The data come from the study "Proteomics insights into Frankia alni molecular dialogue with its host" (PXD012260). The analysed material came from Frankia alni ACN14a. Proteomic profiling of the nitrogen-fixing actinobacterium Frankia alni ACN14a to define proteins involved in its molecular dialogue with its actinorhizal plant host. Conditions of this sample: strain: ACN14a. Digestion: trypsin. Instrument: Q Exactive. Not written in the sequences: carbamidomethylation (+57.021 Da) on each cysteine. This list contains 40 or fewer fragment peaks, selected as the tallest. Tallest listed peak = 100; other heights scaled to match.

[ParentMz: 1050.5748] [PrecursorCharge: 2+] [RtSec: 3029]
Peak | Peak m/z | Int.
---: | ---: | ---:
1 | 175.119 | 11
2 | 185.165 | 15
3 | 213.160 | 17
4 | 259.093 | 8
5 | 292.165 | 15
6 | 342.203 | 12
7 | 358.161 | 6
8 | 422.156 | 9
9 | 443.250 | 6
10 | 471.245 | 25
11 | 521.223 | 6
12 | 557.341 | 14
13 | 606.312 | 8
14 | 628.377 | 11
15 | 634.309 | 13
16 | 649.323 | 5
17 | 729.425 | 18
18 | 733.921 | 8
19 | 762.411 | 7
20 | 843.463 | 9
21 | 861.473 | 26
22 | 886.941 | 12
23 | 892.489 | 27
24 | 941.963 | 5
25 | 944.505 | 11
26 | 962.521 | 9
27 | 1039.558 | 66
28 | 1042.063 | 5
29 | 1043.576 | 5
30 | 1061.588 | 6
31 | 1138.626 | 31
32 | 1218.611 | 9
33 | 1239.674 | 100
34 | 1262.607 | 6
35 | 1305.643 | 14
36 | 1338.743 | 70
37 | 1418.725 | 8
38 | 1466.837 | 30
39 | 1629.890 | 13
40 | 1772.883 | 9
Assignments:
175.119 y1
557.341 y5
628.377 y6
729.425 y7
892.489 y8
1039.558 y9
1138.626 y10
1239.674 y11
1338.743 y12
1466.837 y13
733.921 y13++
1629.890 y14
944.505 y16++
213.160 b2
342.203 b3
471.245 b4
634.309 b5
762.411 b6
861.473 b7
962.521 b8
1061.588 b9
843.463 b7-H2O
1043.576 b9-H2O
185.165 a2
443.250 a4
606.312 a5
1042.063 precursor-NH3++
259.093 internal EE
292.165 internal YK
358.161 internal VEE
422.156 internal EEY
521.223 internal VEEY
Best match: IVEEYKVTVFYTAPTAIR (0.99)
Formula: C99H154N22O28
Calculated mass: 2099.1303 Da
Intensity explained: 90%
Taxon: Frankia alni
Neutral mass: 2099.135 Da
Order not fixed by the main ion series: I1-V2, P14-I17